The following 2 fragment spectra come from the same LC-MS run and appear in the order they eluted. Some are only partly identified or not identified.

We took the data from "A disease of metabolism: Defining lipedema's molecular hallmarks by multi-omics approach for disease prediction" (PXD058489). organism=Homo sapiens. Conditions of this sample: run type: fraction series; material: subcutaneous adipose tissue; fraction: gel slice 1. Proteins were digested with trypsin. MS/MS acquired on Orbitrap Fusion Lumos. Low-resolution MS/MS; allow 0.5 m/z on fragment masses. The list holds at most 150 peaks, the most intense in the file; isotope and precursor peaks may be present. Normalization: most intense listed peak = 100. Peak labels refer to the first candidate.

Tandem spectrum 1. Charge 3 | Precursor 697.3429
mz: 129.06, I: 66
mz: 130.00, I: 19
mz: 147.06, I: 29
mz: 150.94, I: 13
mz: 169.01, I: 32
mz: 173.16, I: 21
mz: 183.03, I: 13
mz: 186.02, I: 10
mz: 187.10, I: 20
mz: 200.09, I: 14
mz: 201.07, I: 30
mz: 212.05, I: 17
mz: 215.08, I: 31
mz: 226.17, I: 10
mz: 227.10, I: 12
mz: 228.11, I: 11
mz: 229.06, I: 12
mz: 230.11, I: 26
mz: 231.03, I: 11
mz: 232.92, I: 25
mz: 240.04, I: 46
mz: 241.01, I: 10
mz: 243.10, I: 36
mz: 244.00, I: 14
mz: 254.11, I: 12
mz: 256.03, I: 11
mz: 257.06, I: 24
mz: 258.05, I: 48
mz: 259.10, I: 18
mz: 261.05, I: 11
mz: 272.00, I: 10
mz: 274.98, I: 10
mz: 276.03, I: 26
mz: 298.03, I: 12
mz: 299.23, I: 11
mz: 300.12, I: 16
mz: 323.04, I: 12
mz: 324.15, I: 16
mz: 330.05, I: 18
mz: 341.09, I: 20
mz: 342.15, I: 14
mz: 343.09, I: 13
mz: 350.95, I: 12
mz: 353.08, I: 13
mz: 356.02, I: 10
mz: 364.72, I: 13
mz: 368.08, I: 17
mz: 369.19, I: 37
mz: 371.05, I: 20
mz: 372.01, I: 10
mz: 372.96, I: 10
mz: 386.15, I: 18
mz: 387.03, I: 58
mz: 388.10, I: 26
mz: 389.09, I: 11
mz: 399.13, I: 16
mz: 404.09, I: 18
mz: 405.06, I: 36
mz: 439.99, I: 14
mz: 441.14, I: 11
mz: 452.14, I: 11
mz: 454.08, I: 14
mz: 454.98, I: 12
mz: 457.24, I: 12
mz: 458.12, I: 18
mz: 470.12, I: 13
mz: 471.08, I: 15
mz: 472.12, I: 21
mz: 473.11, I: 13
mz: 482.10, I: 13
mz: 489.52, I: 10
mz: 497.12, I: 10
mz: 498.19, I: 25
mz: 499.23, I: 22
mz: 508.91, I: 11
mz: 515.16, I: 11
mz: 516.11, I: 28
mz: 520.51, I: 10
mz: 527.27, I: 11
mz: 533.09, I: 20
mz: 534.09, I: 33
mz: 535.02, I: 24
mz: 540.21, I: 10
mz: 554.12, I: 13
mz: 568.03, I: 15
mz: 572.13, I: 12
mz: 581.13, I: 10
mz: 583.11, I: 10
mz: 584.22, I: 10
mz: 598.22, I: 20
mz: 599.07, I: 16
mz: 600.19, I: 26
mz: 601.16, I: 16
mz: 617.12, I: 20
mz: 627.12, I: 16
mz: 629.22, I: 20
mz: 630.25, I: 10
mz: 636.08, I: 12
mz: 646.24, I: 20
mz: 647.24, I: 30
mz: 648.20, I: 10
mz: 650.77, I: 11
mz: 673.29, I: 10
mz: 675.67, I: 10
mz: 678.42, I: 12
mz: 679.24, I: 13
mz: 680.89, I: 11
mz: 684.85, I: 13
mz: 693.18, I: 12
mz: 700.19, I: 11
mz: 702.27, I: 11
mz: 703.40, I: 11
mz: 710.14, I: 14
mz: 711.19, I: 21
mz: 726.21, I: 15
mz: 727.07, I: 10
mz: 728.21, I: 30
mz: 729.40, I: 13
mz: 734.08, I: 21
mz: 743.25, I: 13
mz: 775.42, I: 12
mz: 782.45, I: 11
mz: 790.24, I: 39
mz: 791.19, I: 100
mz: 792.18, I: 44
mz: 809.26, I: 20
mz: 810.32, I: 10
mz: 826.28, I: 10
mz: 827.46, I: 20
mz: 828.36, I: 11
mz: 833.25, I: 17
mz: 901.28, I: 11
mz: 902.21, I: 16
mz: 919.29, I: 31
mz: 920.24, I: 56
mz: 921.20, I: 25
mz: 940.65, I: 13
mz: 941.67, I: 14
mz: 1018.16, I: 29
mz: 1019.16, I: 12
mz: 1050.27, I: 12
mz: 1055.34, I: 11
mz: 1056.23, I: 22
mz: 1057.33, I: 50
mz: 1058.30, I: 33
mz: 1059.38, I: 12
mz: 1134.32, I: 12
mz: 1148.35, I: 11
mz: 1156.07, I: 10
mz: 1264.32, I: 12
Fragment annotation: y1 = 147.06 | y2 = 276.03 | y3 = 405.06 | y4 = 534.09 | y5 = 647.24 | y7 = 791.19 | y8 = 920.24 | y10 = 1148.35 | b2 = 230.11 | b4 = 472.12 | b5 = 600.19 | b6 = 728.21 | b6^2+ = 364.72 | b9 = 1057.33 | y1-H2O = 129.06 | y2-H2O = 258.05 | y3-H2O = 387.03 | y4-H2O = 516.11 | y5-H2O = 629.22 | b2-H2O = 212.05 | b4-H2O = 454.08 | b6-NH3 = 711.19 | y5-H2O isotope = 630.25 | y5 isotope = 648.20 | b6 isotope = 729.40 | y7 isotope = 792.18 | y8 isotope = 921.20 | b9 isotope = 1058.30
What it could be:
#1 TKLEQQVDDLEGSLEQ[+0.9840]EK, 95%

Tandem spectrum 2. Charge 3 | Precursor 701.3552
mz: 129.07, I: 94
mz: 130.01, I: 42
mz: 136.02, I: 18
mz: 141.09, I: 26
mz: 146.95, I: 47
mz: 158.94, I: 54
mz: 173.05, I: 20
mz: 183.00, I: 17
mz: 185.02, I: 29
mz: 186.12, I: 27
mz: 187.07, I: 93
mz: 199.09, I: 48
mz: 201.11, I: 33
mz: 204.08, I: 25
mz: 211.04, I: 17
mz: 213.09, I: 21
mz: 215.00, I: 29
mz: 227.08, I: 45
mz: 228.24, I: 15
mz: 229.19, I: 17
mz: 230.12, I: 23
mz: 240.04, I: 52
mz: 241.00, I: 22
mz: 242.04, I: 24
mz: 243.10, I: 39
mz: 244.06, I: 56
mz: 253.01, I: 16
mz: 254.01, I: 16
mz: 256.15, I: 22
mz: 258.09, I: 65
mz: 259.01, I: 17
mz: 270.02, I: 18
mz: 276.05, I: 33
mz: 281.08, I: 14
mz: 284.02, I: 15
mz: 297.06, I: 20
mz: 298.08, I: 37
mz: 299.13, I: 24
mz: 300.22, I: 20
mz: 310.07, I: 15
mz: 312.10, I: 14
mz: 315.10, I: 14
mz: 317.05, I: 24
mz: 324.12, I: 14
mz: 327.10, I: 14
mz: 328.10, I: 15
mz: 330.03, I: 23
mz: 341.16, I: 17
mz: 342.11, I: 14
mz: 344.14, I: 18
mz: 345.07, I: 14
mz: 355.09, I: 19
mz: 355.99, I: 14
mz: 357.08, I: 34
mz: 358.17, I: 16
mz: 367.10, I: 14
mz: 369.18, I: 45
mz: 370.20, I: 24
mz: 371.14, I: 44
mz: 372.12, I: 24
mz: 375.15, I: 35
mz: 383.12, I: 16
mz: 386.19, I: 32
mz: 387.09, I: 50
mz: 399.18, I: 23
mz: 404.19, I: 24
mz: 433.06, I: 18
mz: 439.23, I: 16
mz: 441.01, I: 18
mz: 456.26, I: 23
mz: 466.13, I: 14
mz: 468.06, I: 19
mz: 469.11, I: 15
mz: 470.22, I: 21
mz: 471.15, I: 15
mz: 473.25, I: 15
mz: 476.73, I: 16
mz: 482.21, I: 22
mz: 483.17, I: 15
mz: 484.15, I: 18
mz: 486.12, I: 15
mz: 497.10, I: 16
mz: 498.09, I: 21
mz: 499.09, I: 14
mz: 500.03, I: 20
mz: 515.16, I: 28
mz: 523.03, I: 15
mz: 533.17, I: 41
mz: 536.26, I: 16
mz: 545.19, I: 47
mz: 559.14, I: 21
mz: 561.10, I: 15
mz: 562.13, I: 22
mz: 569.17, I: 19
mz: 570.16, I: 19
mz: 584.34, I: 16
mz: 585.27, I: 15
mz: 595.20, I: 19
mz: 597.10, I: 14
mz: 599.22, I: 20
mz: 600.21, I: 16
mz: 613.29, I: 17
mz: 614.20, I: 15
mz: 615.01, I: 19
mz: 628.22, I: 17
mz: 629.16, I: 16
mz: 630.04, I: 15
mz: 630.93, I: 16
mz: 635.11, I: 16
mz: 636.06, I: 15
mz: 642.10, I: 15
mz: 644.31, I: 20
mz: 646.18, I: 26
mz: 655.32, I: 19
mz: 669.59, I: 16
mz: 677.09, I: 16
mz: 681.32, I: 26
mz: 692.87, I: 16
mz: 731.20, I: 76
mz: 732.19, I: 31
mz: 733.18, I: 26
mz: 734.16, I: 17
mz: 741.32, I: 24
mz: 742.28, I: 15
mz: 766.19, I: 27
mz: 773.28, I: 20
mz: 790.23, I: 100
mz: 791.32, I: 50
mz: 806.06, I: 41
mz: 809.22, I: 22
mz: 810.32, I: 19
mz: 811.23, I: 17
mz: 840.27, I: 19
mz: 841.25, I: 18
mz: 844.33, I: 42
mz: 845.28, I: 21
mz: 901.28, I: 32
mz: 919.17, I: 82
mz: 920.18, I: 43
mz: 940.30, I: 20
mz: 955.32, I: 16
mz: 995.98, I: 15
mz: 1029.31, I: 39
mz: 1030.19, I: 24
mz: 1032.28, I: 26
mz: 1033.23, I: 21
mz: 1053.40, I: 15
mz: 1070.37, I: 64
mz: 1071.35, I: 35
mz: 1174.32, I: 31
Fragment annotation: y1 = 146.95 | y2 = 276.05 | y4 = 533.17 | y5 = 646.18 | y6 = 733.18 | y7 = 790.23 | y8 = 919.17 | y9 = 1032.28 | y12^2+ = 681.32 | b2 = 242.04 | b3 = 355.09 | b4 = 484.15 | b5 = 613.29 | b6 = 741.32 | b6^2+ = 371.14 | b7 = 840.27 | b8 = 955.32 | b9 = 1070.37 | y5-H2O = 628.22 | y7-NH3 = 773.28 | b4-H2O = 466.13 | b5-H2O = 595.20 | a3 = 327.10 | b6 isotope = 742.28 | y7 isotope = 791.32 | y8 isotope = 920.18 | y9 isotope = 1033.23 | b9 isotope = 1071.35
What it could be:
#1 IKLEQ[+0.9840]QVDDLEGSLEQEK, 80%
#2 IKLEQQ[+0.9840]VDDLEGSLEQEK, 15%
The doubt is over which residue is modified.